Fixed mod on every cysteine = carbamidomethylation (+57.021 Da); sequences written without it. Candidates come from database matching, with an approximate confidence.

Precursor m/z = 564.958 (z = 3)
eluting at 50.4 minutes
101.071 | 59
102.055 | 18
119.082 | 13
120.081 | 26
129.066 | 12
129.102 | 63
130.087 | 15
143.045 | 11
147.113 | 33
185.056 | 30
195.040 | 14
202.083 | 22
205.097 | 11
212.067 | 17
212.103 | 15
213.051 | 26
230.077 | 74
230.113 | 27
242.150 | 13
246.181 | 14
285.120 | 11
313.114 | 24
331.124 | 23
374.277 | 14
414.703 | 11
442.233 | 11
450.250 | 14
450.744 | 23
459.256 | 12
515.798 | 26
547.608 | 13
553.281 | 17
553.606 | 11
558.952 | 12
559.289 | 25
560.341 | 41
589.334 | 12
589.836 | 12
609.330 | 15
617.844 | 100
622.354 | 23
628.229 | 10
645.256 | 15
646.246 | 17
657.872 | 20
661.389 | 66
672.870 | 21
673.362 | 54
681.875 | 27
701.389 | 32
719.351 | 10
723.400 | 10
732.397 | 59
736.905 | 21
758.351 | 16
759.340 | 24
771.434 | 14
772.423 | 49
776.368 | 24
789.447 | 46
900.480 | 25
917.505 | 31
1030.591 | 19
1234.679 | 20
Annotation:
147.113 → y1 +K
246.181 → y2 +V
374.277 → y3 +K
560.341 → y5 +GE
661.389 → y6 +T
789.447 → y7 +Q
917.505 → y8 +Q
459.256 → y8++
1030.591 → y9 +L
515.798 → y9++
589.334 → y10++ +F
1234.679 → y11 +G
617.844 → y11++
681.875 → y12++ +Q
732.397 → y13++ +T
230.077 → b2 +DN
331.124 → b3 +T
129.102 → y1-H2O
130.087 → y1-NH3
771.434 → y7-H2O
772.423 → y7-NH3
900.480 → y8-NH3
450.250 → y8-H2O++
450.744 → y8-NH3++
609.330 → y11-NH3++
672.870 → y12-H2O++
673.362 → y12-NH3++
212.067 → b2-H2O
213.051 → b2-NH3
313.114 → b3-H2O
646.246 → b6-NH3
758.351 → b7-H2O
202.083 → a2
558.952 → precursor-H2O+++
205.097 → int(GF)
212.103 → int(TQ-H2O)
230.113 → int(TQ)
242.150 → int(LQ)
101.071 → immonium Q
102.055 → immonium E
120.081 → immonium F
589.836 → y10++ iso1
First choice: DNTQGFLQQTGEKVK 0.99
Mods: none | Share of listed intensity explained: 77% | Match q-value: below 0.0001 | Measured neutral mass: 1691.852 Da

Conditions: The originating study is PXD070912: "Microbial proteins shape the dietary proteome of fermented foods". The protease here was trypsin. For these measurements the instrument was Orbitrap Exploris 480 and fragmentation was done by HCD.